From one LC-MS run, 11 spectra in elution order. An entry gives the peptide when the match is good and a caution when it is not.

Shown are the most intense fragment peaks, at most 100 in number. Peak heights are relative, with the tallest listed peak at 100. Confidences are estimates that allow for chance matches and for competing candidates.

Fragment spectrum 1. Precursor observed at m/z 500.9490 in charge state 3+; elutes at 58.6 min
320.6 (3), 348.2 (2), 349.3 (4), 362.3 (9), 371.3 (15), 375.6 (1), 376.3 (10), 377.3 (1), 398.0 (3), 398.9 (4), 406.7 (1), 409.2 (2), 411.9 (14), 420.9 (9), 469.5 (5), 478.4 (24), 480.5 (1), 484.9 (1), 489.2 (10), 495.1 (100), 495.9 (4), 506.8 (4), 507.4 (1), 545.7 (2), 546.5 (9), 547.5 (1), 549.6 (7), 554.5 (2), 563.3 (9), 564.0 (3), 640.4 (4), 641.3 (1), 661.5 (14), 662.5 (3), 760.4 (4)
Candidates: unidentified

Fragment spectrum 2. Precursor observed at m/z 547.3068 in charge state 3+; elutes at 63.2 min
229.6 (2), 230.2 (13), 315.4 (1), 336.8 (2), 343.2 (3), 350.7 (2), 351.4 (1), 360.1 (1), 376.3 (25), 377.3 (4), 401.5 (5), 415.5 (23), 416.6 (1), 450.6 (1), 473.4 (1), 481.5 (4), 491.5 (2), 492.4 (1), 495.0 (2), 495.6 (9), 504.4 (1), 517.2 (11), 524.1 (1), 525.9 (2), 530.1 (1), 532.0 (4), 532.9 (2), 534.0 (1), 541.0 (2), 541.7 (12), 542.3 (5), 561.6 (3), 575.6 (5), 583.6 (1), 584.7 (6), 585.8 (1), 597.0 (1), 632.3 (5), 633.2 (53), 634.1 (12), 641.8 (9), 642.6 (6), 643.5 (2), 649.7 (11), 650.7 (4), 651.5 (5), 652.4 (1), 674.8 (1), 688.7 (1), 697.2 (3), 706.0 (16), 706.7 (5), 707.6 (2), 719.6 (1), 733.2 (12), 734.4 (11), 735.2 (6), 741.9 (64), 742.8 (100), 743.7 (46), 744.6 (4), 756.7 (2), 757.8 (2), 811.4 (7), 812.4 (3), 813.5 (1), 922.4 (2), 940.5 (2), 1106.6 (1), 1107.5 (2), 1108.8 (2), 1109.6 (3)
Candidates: unassigned

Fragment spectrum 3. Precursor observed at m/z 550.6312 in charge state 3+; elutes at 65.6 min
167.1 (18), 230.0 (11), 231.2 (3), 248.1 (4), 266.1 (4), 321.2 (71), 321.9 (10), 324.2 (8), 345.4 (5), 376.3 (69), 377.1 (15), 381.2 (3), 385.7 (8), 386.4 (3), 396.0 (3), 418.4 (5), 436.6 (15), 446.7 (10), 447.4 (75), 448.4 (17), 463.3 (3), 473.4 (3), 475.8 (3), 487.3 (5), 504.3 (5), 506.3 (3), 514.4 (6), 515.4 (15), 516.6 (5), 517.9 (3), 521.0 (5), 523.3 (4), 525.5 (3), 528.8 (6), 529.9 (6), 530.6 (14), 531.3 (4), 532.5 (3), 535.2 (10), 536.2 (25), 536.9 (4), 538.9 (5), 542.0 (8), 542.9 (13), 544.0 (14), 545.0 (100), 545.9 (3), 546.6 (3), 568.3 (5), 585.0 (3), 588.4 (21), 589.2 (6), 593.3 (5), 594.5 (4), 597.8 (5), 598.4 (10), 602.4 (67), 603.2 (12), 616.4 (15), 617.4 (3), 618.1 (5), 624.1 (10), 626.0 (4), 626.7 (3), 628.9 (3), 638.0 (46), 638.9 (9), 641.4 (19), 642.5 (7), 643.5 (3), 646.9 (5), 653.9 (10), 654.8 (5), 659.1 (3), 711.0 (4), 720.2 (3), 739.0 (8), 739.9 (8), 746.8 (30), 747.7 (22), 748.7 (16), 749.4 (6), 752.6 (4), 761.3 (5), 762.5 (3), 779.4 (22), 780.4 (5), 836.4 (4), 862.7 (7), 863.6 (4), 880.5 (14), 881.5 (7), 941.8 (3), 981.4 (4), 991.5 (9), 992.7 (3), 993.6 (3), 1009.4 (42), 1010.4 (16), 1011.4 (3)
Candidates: unassigned

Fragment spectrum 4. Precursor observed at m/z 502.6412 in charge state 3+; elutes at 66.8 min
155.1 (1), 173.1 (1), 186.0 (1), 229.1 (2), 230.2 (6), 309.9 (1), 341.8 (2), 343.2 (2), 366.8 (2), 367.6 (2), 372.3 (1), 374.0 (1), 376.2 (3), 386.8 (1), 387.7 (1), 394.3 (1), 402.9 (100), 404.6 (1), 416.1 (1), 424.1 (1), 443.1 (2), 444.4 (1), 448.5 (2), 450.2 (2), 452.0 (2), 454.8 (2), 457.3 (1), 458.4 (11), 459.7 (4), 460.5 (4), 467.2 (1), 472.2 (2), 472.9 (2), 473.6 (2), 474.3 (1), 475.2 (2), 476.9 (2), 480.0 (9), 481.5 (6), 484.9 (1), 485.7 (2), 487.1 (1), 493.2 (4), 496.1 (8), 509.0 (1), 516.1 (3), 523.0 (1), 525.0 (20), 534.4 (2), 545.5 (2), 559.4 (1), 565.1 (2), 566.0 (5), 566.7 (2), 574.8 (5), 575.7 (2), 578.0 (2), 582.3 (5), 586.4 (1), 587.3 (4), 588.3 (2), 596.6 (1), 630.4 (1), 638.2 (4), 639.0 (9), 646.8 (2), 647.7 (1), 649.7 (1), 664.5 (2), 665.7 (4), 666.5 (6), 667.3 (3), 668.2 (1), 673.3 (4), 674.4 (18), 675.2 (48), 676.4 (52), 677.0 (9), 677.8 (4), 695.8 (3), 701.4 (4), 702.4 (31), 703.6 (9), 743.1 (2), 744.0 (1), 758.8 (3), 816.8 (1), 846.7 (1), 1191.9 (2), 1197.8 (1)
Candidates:
#1 [+229.1629]-LDEDAK[+229.1629]K[+229.1629], probability 0.90
Precursor error: -3.4 ppm; Explained intensity: 42%
Marked peaks: y1+ at 376.2, y3++ at 402.9, y4++ at 460.5, y5++ at 525.0, y6++ at 582.3, b2+ at 458.4, b3+ at 587.3, b4+ at 702.4, b6++ at 566.0, a4+ at 674.4, b4+ isotope at 703.6

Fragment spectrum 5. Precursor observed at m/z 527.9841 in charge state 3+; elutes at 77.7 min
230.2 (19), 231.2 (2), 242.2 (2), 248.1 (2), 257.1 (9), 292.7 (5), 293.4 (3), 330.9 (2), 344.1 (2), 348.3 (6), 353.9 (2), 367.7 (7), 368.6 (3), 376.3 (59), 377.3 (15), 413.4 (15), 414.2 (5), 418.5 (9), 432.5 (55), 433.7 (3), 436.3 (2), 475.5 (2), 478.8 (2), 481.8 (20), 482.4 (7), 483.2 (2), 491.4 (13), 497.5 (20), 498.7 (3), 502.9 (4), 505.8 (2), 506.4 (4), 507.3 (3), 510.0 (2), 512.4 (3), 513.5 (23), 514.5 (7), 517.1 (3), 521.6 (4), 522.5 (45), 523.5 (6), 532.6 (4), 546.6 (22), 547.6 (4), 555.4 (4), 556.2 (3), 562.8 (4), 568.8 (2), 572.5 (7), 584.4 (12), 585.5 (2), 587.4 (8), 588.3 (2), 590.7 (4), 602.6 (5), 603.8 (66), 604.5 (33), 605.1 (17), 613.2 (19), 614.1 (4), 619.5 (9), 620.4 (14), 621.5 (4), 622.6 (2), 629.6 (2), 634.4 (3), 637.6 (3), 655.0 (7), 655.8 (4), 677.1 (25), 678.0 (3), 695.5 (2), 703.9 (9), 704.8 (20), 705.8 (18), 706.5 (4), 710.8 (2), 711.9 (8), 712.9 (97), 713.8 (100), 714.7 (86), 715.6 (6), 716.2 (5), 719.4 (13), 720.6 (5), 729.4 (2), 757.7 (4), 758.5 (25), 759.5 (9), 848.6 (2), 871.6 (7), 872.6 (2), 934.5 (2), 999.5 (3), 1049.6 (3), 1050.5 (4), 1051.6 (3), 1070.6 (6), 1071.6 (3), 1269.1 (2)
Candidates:
#1 [+229.1629]-FK[+229.1629]EVEDK[+229.1629], probability 0.85
Precursor error: -4.9 ppm; Explained intensity: 23%
Marked peaks: y1+ at 376.3, y2+ at 491.4, y3+ at 620.4, y4+ at 719.4, y5+ at 848.6, b3++ at 432.5, b4++ at 481.8, b5++ at 546.6, b6++ or y6++ at 603.8, y3+ isotope at 621.5

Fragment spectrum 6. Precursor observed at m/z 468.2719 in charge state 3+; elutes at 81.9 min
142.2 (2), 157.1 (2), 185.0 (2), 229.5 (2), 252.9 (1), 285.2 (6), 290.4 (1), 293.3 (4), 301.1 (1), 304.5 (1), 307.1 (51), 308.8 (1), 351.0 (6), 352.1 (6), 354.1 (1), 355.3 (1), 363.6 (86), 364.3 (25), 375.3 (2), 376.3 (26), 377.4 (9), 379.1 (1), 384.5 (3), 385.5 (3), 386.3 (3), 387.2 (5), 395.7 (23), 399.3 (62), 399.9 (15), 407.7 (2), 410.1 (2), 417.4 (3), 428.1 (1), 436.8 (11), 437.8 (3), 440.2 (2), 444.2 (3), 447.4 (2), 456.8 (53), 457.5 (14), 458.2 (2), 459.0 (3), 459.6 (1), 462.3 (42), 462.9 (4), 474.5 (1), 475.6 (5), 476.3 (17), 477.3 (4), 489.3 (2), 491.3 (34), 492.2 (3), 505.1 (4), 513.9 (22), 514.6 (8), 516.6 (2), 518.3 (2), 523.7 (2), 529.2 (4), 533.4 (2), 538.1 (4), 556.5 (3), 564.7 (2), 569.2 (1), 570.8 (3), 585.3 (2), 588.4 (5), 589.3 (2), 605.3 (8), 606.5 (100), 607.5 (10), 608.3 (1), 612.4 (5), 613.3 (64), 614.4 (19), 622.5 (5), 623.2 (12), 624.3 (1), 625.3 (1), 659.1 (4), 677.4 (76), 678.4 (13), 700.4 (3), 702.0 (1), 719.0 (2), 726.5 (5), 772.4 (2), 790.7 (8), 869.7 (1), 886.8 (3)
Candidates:
#1 [+229.1629]-FVHLADDK[+229.1629], probability 0.95
Precursor error: -5.9 ppm; Explained intensity: 74%
Marked peaks: y1+ at 376.3, y2+ at 491.3, y3+ at 606.5, y4+ at 677.4, y5++ at 395.7, y7++ at 513.9, b2+ at 476.3, b3+ at 613.3, b3++ at 307.1, b4+ at 726.5, b4++ at 363.6, b5++ at 399.3, b6++ at 456.8, y3-H2O+ at 588.4, p-H2O+++ at 462.3, y1+ isotope at 377.4, b2+ isotope at 477.3, y2+ isotope at 492.2, y3-H2O+ isotope at 589.3, y3+ isotope at 607.5, b3+ isotope at 614.4, y4+ isotope at 678.4

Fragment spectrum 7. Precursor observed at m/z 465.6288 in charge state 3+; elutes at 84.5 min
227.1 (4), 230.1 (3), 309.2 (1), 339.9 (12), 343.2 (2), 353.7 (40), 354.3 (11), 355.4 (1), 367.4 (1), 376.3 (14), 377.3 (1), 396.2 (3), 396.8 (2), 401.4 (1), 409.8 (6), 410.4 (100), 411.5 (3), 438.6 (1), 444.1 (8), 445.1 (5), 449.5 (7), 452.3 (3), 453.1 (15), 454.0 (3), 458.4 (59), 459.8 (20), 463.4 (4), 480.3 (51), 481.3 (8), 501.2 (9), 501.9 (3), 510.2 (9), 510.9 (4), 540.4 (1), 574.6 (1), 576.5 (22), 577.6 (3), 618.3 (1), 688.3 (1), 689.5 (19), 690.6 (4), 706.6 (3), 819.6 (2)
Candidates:
#1 [+229.1629]-IHPELLSK[+229.1629], probability 0.95
Precursor error: -3.8 ppm; Explained intensity: 61%
Marked peaks: y1+ at 376.3, y2+ at 463.4, y3+ at 576.5, y4+ at 689.5, y5++ at 409.8, y6++ at 458.4, b1+ at 343.2, b2+ at 480.3, b4+ at 706.6, b4++ at 353.7, b5+ at 819.6, b7++ at 510.2, y6-H2O++ at 449.5, b7-H2O++ at 501.2, a2+ at 452.3, p-H2O+++ at 459.8, y1+ isotope at 377.3, b2+ isotope at 481.3, y3+ isotope at 577.6, y4+ isotope at 690.6

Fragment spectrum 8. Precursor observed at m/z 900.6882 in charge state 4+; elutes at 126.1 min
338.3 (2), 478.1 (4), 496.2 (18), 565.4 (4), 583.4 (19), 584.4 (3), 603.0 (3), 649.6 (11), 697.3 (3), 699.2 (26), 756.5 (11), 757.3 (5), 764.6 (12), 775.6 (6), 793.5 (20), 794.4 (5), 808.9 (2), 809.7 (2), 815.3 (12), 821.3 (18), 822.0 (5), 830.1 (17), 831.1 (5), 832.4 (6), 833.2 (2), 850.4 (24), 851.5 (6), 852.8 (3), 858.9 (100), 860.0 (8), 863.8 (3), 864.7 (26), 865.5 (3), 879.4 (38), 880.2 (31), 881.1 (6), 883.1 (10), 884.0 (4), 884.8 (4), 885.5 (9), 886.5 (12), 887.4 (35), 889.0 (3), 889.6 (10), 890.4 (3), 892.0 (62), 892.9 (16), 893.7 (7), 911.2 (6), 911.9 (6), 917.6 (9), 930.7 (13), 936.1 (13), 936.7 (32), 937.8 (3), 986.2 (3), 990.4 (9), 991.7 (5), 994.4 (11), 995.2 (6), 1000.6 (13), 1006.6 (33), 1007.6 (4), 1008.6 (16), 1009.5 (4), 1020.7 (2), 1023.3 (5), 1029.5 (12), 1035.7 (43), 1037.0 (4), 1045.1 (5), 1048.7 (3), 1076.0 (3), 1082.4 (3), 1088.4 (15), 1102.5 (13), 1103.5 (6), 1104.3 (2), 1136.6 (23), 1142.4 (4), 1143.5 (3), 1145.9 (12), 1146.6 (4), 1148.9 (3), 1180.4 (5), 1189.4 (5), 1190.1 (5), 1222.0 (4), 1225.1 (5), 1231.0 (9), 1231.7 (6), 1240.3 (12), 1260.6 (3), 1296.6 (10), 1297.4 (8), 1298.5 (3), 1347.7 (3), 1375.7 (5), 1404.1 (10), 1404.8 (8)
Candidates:
#1 [+229.1629]-GILNNGHSFQVDFVDDTDSSTLTGGPISGTYR, probability 0.99
Precursor error: -3.9 ppm; Explained intensity: 31%
Marked peaks: y2+ at 338.3, y4+ at 496.2, y5+ at 583.4, y7+ at 793.5, y8+ at 850.4, y10+ at 1008.6, y17++ at 864.7, b10++ at 649.6, b13++ at 830.1, b14++ at 879.4, b16++ at 994.4, b19++ at 1145.9, b21++ at 1240.3, b22++ at 1296.6, b24++ at 1375.7, b25++ at 1404.1, y9-H2O+ at 889.6, b7-H2O+ at 917.6, b11++ or y14++ at 699.2, b12++ or y15++ at 756.5, y21++ or b18++ at 1102.5, y5+ isotope at 584.4, y7+ isotope at 794.4, y8+ isotope at 851.5, y9-H2O+ isotope at 890.4, y10+ isotope at 1009.5

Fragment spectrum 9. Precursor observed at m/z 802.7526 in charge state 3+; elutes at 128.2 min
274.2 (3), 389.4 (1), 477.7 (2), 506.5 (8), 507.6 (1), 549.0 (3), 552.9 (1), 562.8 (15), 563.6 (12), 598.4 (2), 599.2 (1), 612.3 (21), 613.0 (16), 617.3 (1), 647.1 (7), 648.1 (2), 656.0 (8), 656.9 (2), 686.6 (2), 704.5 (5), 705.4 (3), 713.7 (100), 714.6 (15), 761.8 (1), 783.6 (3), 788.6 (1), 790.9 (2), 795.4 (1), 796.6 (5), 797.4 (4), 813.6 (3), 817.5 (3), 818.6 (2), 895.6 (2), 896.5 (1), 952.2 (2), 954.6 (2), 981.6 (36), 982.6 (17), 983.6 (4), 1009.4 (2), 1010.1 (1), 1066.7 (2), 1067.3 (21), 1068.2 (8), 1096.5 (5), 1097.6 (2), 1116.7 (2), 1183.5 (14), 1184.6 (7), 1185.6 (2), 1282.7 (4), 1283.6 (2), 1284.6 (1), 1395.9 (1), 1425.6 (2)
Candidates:
#1 [+42.0106]-ERPFLFFFGEIHSRNVNVR, probability 0.30
Marked peaks: y2+ at 274.2, y8+ at 981.6, y10++ at 612.3, b9+ at 1183.5, b11++ at 713.7, b17++ at 1067.3, b18++ at 1116.7, b11-H2O++ at 704.5, y8+ isotope at 982.6, b9+ isotope at 1184.6

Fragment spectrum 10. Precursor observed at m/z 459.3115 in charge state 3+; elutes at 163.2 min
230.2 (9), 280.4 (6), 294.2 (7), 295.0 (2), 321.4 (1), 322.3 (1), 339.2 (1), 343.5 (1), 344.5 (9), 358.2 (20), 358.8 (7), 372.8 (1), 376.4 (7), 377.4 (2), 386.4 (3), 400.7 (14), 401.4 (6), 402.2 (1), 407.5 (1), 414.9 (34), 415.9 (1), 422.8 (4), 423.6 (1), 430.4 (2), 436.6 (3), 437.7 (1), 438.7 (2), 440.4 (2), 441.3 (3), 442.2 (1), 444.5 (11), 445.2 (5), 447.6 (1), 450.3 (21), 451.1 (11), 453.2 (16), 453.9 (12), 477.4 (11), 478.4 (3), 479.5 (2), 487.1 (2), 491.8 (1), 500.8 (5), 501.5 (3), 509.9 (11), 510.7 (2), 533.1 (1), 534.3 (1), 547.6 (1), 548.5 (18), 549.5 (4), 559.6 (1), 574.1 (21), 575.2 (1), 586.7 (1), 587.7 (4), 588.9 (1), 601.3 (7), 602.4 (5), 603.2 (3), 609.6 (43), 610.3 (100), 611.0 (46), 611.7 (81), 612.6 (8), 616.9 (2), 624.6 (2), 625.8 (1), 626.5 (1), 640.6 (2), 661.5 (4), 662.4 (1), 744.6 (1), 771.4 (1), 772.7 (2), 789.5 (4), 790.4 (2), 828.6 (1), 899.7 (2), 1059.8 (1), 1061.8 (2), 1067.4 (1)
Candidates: none found

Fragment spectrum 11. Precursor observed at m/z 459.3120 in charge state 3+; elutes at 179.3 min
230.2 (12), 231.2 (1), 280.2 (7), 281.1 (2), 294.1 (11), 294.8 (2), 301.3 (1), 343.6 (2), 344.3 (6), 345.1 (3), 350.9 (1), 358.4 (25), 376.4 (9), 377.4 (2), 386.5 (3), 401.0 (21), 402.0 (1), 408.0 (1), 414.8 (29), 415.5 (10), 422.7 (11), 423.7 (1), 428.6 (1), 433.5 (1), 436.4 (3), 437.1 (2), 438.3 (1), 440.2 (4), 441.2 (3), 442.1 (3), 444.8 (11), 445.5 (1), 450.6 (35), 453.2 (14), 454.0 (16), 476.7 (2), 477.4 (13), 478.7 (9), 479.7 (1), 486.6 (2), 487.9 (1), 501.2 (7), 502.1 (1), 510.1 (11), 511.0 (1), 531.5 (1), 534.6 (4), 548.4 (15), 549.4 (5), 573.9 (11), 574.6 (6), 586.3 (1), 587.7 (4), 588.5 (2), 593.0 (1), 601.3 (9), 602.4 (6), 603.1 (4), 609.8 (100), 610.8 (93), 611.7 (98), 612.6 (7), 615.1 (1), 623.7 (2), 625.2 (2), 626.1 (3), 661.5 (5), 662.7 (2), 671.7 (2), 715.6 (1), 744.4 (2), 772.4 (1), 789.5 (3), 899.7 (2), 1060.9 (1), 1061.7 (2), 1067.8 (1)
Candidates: none found

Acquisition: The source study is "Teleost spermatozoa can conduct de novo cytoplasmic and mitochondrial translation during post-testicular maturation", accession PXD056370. The sample was obtained from Sparus aurata. Proteins were subjected to digestion with trypsin. Fragmentation was carried out by CID. Fragments were measured at unit resolution, so match them within 0.5 m/z.